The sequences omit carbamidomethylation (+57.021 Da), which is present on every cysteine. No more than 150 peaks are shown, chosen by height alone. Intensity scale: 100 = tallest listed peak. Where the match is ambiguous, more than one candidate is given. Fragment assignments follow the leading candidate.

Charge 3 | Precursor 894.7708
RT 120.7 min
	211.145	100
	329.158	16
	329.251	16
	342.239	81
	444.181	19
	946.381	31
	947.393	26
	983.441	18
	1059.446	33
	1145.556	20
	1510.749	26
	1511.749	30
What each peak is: {"342.239": "y3", "1510.749": "y13", "329.158": "b3", "444.181": "b4", "946.381": "b9", "1059.446": "b10", "211.145": "int LP", "947.393": "b9 iso1", "1511.749": "y13 iso1"}
Candidate sequences:
* GRDDGWMAGLLPSDDRTPVDWPIL	0.60
Precursor neutral mass: 2681.291 Da

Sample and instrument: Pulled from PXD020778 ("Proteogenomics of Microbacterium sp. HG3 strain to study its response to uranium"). organism=Microbacterium sp. The sample: strain: HG3. enzyme=trypsin. Instrument | Q Exactive HF.